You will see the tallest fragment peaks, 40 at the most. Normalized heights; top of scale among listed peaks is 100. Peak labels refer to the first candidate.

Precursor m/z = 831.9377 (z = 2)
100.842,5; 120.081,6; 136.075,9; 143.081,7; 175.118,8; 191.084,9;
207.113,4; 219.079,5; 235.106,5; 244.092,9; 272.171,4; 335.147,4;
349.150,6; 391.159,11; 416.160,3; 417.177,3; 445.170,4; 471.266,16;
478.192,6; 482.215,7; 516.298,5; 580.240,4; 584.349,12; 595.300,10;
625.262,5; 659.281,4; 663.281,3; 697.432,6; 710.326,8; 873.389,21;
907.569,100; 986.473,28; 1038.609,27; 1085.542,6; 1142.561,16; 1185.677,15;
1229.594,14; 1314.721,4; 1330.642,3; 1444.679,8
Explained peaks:
mz,ion
175.118,y(1)
471.266,y(4)
584.349,y(5)
697.432,y(6)
907.569,y(8)
1038.609,y(9)
1185.677,y(10)
1314.721,y(11)
235.106,b(2)
349.150,b(3)
478.192,b(4)
625.262,b(5)
207.113,a(2)
244.092,int(NE)
391.159,int(NEF)
120.081,immonium F
136.075,immonium Y
Proposed peptide: YANEFMPIILPQAR - 0.99
Calculated monoisotopic mass: 1661.8599 Da; Precursor mass error: +0.5 ppm; Matched intensity: 58%; Cleavages seen: 9 of 13
Likely co-fragmented peptide: SMGGTSGVIYDIFC(cam)R, charge 2, m/z 831.88; its peaks: b(2) 219.079, y(2) 335.147, y(3) 482.215, y(4) 595.300, y(5) 710.326, y(6) 873.389, y(7) 986.473, y(8) 1085.542, y(9) 1142.561, y(10) 1229.594, y(11) 1330.642, y(13) 1444.679

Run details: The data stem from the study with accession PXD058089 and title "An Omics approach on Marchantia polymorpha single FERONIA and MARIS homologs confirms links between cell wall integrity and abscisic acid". This one is from Marchantia polymorpha. The sample: run type: fraction series; material: thallus with rhizoids; pooled conditions: Tak-1, Tak-2, Mpfer-1, Mpmri-1; extract: strong cation exchange fractionation; fraction: SCX fraction 8. Proteolytic enzyme: trypsin. Precursors were fragmented using HCD; instrument: Q Exactive Plus.